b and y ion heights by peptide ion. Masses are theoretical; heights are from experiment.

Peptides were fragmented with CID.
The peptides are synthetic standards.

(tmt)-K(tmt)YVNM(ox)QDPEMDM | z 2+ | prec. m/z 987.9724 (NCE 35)
396.126 3 y3
587.428 18 b1
619.852 4 b6²⁺
622.221 44 y5
677.365 100 b7²⁺
737.248 4 y6
750.491 9 b2
790.413 40 b9²⁺
849.560 16 b3
855.933 19 b10²⁺
865.307 4 y7
913.447 64 b11²⁺
963.603 12 b4
1110.638 4 b5
1126.385 3 y9
1238.697 6 b6
1353.724 64 b7
1388.517 4 y11

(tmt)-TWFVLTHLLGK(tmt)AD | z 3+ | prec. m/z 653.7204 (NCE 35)
331.218 1 b1
423.268 2 y6²⁺
491.798 15 y7²⁺
517.297 2 b2
542.322 5 y8²⁺
557.816 100 b7²⁺
562.340 16 y3
598.864 5 y9²⁺
614.358 96 b8²⁺
619.361 66 y4
664.366 4 b3
670.900 30 b9²⁺
699.411 10 b10²⁺
721.932 1 y11²⁺
732.445 80 y5
763.434 12 b4
814.972 1 y12²⁺
845.529 27 y6
876.518 13 b5
878.040 2 b11²⁺
977.566 25 b6
982.588 5 y7
1083.636 1 y8
1114.625 2 b7

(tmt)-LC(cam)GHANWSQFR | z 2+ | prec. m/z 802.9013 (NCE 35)
322.187 7 y2
343.254 40 b1
384.705 17 b5²⁺
441.726 39 b6²⁺
450.246 10 y3
503.285 65 b2
523.252 7 y8²⁺
534.766 24 b7²⁺
537.278 29 y4
551.763 4 y9²⁺
560.306 37 b3
578.282 33 b8²⁺
631.778 15 y10²⁺
642.311 30 b9²⁺
697.365 59 b4
715.845 40 b10²⁺
723.357 60 y5
768.402 70 b5
837.400 67 y6
882.445 65 b6
908.437 60 y7
1045.496 35 y8
1068.525 34 b7
1102.518 84 y9
1155.557 16 b8
1262.548 100 y10
1283.615 17 b9
1430.684 28 b10

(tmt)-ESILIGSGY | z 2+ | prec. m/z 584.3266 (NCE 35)
182.081 5 y1
239.103 14 y2
326.135 7 y3
383.156 60 y4
496.240 33 y5
559.329 9 b3
609.324 7 y6
672.413 35 b4
785.497 100 b5
842.518 14 b6
929.551 28 b7
986.572 12 b8

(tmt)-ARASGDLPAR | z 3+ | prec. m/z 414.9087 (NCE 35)
172.108 1 y3²⁺
175.119 11 y1
229.158 4 b2²⁺
246.156 1 y2
286.164 4 y5²⁺
301.207 2 b1
308.192 2 b4²⁺
314.674 2 y6²⁺
336.703 5 b5²⁺
343.209 13 y3
358.190 7 y7²⁺
394.217 100 b6²⁺
450.759 17 b7²⁺
456.293 29 y4
457.308 8 b2
471.759 5 y9²⁺
499.285 15 b8²⁺
528.346 1 b3
534.804 29 b9²⁺
571.320 2 y5
628.341 3 y6
715.373 2 y7
786.410 1 y8
787.426 1 b6
900.510 1 b7

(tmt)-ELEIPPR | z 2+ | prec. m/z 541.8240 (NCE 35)
175.119 11 y1
272.172 21 y2
359.213 18 b1
369.224 22 y3
472.297 12 b2
482.309 78 y4
601.339 100 b3
611.351 8 y5
714.424 64 b4
724.435 20 y6
811.476 38 b5
908.529 5 b6

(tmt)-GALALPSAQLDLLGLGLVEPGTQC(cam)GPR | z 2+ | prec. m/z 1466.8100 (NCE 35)
471.313 21 b3
489.224 5 y4
542.350 49 b4
617.282 3 y5
655.434 63 b5
718.330 4 y6
720.867 3 y14²⁺
752.487 4 b6
775.352 7 y7
777.409 2 y15²⁺
833.951 4 y16²⁺
839.519 12 b7
872.404 100 y8
891.464 1 y17²⁺
910.556 8 b8
1001.447 36 y9
1012.036 11 y19²⁺
1038.615 24 b9
1047.554 6 y20²⁺
1091.070 11 y21²⁺
1100.515 38 y10
1139.597 12 y22²⁺
1151.699 22 b10
1196.139 16 y23²⁺
1213.599 15 y11
1231.657 8 y24²⁺
1266.725 66 b11
1270.621 49 y12
1288.199 12 y25²⁺
1323.718 8 y26²⁺
1379.810 33 b12
1383.705 25 y13
1440.726 57 y14
1492.894 35 b13
1549.915 30 b14
1553.810 22 y15
1662.999 34 b15
1666.895 67 y16
1720.021 12 b16
1781.921 14 y17
1833.105 18 b17
1895.005 11 y18
1932.173 20 b18

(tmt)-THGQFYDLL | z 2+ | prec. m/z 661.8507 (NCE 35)
327.182 2 b4²⁺
400.716 6 b5²⁺
468.277 6 b2
482.248 5 b6²⁺
525.298 1 b3
539.761 100 b7²⁺
596.303 52 b8²⁺
800.425 4 b5
963.489 3 b6
1078.516 3 b7

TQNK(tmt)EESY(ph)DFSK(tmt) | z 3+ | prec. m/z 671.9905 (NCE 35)
230.114 11 b2
344.156 2 b3
351.211 4 b4²⁺
376.276 33 y1
415.732 5 b5²⁺
463.308 100 y2
480.253 5 b6²⁺
484.720 2 y5²⁺
523.769 5 b7²⁺
528.236 13 y6²⁺
592.757 9 y7²⁺
610.376 52 y3
645.284 18 b8²⁺
657.279 18 y8²⁺
701.414 11 b4
702.798 56 b9²⁺
725.403 37 y4
776.332 31 b10²⁺
819.848 8 b11²⁺
830.457 15 b5
835.908 13 y9²⁺
892.929 49 y10²⁺
959.500 18 b6
968.433 18 y5
1046.532 1 b7
1055.465 17 y6
1184.507 1 y7

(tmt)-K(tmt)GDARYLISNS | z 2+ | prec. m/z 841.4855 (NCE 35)
493.811 3 b5²⁺
575.343 2 b6²⁺
587.428 9 b1
631.885 10 b7²⁺
644.450 2 b2
688.427 15 b8²⁺
731.943 5 b9²⁺
759.477 100 b3
788.964 32 b10²⁺
852.457 1 y7
923.495 95 y8
986.615 1 b5
1095.543 5 y10

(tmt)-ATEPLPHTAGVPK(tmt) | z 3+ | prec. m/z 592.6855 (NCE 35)
301.207 1 b1
376.276 3 y1
473.328 100 y2
488.277 14 b7²⁺
518.311 15 y8²⁺
531.298 25 b3
538.801 29 b8²⁺
572.397 12 y3
574.319 10 b9²⁺
574.853 9 y9²⁺
602.830 29 b10²⁺
623.379 18 y10²⁺
628.350 4 b4
629.418 31 y4
652.364 81 b11²⁺
700.456 19 y5
741.434 55 b5
801.503 20 y6
838.487 1 b6
938.562 2 y7
975.546 2 b7

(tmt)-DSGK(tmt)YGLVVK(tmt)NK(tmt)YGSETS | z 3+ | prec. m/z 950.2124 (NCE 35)
345.197 10 b1
432.229 2 b2
489.251 1 b3
505.290 2 b5²⁺
533.800 5 b6²⁺
590.342 10 b7²⁺
639.877 9 b8²⁺
643.257 2 y6
689.411 7 b9²⁺
736.411 26 y9²⁺
785.946 12 y10²⁺
835.480 100 y11²⁺
846.509 7 b4
868.040 20 b10²⁺
892.022 13 y12²⁺
920.533 10 y13²⁺
925.061 12 b11²⁺
1000.515 6 y7
1002.064 7 y14²⁺
1009.572 8 b5
1066.593 4 b6
1103.690 7 b12²⁺
1114.558 12 y8
1179.677 8 b7
1180.693 5 y15²⁺
1185.222 2 b13²⁺
1209.204 4 y16²⁺
1213.733 2 b14²⁺
1252.720 24 y17²⁺
1257.249 1 b15²⁺
1278.746 7 b8
1321.770 1 b16²⁺
1377.814 5 b9
1471.816 7 y9
1570.884 5 y10
1669.953 3 y11

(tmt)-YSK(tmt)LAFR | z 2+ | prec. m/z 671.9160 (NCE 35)
322.187 10 y2
393.234 39 b1
432.287 5 y5²⁺
475.807 40 b4²⁺
480.266 9 b2
506.309 20 y4
511.326 100 b5²⁺
584.860 89 b6²⁺
837.523 22 b3
863.566 16 y5
950.608 70 b4
1021.645 39 b5
1168.713 83 b6

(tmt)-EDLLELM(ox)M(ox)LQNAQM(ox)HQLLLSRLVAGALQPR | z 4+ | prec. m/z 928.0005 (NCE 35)
513.314 14 y4
545.674 14 y15³⁺
584.352 14 y5
587.324 29 b3
640.893 43 y12²⁺
697.436 14 y13²⁺
700.408 29 b4
706.737 29 y19³⁺
712.410 29 y7
744.751 14 y20³⁺
753.978 14 y14²⁺
811.478 14 y8
818.007 14 y15²⁺
825.132 14 y22³⁺
829.450 57 b5
874.144 43 y23³⁺
886.536 57 y16²⁺
942.535 43 b6
960.054 29 y17²⁺
966.841 14 b22³⁺
999.864 29 b23³⁺
1024.083 71 y18²⁺
1079.254 29 y28³⁺
1080.664 14 y10
1089.570 14 b7
1116.623 100 y20²⁺
1117.596 43 y29³⁺
1146.610 29 b28³⁺
1180.653 100 y21²⁺
1237.195 29 y22²⁺
1271.649 14 b19²⁺